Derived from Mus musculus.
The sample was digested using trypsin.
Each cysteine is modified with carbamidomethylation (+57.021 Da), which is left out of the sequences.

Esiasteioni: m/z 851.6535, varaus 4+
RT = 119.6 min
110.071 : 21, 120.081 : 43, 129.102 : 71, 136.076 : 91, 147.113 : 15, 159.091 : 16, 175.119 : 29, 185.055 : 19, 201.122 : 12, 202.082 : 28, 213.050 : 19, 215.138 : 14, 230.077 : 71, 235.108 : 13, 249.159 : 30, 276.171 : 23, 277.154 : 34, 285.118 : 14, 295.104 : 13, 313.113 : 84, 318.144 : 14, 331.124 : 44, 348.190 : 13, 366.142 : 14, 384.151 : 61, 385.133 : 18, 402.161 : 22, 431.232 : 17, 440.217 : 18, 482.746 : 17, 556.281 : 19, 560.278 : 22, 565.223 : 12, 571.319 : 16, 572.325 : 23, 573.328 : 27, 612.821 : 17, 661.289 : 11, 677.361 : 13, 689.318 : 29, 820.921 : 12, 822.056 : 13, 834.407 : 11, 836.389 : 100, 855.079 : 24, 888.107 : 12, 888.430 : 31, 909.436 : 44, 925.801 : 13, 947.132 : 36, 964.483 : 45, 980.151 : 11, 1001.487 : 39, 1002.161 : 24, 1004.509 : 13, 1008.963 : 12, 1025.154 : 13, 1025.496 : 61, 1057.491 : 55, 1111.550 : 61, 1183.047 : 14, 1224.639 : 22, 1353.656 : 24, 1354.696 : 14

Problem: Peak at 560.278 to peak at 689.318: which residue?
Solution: A gap of 129.040 fits glutamate (E), residue mass 129.043.

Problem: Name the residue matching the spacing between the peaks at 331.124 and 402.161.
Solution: The observed gap, 71.037, agrees with the residue mass of alanine (A), 71.037.

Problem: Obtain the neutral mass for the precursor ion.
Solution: 3402.585 Da, obtained as 4 × (m/z − 1.00728).

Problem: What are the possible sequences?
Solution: DNTAYLYVVNHPNM[+15.9949]DSTVEIFKFEEQQR
Certainty: very strong

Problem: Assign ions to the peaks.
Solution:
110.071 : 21 immonium H, 120.081 : 43 immonium F, 129.102 : 71 none, 136.076 : 91 immonium Y, 147.113 : 15 none, 159.091 : 16 none, 175.119 : 29 y1, 185.055 : 19 none, 201.122 : 12 internal TV, 202.082 : 28 a2, 213.050 : 19 b2-NH3, 215.138 : 14 none, 230.077 : 71 b2, 235.108 : 13 internal AY, 249.159 : 30 internal YL-CO, 276.171 : 23 internal FK, 277.154 : 34 internal YL, 285.118 : 14 none, 295.104 : 13 none, 313.113 : 84 b3-H2O, 318.144 : 14 none, 331.124 : 44 b3, 348.190 : 13 internal AYL, 366.142 : 14 none, 384.151 : 61 b4-H2O, 385.133 : 18 b4-NH3, 402.161 : 22 b4, 431.232 : 17 y3, 440.217 : 18 internal YLY, 482.746 : 17 y7++, 556.281 : 19 y8++, 560.278 : 22 y4, 565.223 : 12 b5, 571.319 : 16 none, 572.325 : 23 none, 573.328 : 27 none, 612.821 : 17 y9++, 661.289 : 11 b6-NH3, 677.361 : 13 none, 689.318 : 29 y5, 820.921 : 12 y13++, 822.056 : 13 y20+++, 834.407 : 11 none, 836.389 : 100 y6, 855.079 : 24 y21+++, 888.107 : 12 none, 888.430 : 31 none, 909.436 : 44 y22+++, 925.801 : 13 none, 947.132 : 36 y23+++, 964.483 : 45 y7, 980.151 : 11 none, 1001.487 : 39 y24+++, 1002.161 : 24 none, 1004.509 : 13 none, 1008.963 : 12 y16++, 1025.154 : 13 y25+++, 1025.496 : 61 y17-CH4SO++, 1057.491 : 55 y17++, 1111.550 : 61 y8, 1183.047 : 14 y19++, 1224.639 : 22 y9, 1353.656 : 24 none, 1354.696 : 14 none

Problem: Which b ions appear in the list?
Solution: b2, b3, b4 and b5.

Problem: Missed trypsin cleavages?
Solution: It contains 1, located after K22.

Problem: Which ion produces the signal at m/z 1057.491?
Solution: The signal at m/z 1057.491 corresponds to y17++, namely the last 17 residues (PNMDSTVEIFKFEEQQR), charge 2+.

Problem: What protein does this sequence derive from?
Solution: Serum paraoxonase/lactonase 3 (Pon3, Q62087), residues 123 to 150.